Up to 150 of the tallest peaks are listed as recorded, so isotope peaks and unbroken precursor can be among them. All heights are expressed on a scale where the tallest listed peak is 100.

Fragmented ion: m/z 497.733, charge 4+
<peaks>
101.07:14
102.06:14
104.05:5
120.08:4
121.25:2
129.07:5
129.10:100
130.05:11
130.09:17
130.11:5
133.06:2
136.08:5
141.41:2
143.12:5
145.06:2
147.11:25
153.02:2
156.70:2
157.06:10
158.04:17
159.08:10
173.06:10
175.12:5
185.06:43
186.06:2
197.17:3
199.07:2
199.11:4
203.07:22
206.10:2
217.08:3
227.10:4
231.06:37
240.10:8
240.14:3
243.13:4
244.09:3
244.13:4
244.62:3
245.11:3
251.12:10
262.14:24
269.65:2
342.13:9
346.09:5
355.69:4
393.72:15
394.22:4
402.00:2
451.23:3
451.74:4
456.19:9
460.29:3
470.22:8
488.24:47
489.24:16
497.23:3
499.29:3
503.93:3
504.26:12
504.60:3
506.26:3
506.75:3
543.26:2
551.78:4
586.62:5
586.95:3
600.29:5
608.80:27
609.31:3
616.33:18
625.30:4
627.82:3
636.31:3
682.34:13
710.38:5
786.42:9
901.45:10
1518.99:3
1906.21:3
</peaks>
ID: N[Deamidated]DDDQKIEQDGIKPEDK (very strong, 99%)
Modified residues: deamidation on N1
Monoisotopic mass: 1986.9018 Da
Share of listed intensity explained: 58%
Protein match: Neuromodulin (GAP43, P17677)
Taxon: Homo sapiens
Explained peaks: 147.11 y1, 262.14 y2, 488.24 y4, 244.62 y4²⁺, 616.33 y5, 786.42 y7, 393.72 y7²⁺, 901.45 y8, 451.23 y8²⁺, 586.62 y15³⁺, 231.06 b2, 346.09 b3, 129.10 y1-H2O, 130.09 y1-NH3, 244.13 y2-H2O, 245.11 y2-NH3, 470.22 y4-H2O, 506.26 y9-H2O²⁺, 506.75 y9-NH3²⁺, 627.82 y11-NH3²⁺, 203.07 a2, 342.13 PED internal, 101.07 immonium Q, 102.06 immonium E, 130.11 y1-H2O 13C, 394.22 y7²⁺ 13C, 451.74 y8²⁺ 13C, 489.24 y4 13C

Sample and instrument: The biological material was derived from Homo sapiens. Recorded for this sample: run type: fraction series; material: post-mortem brain tissue; clinical group: dementia; fraction: ERLIC fraction 20. Proteolytic enzyme: trypsin. Fragmented using HCD.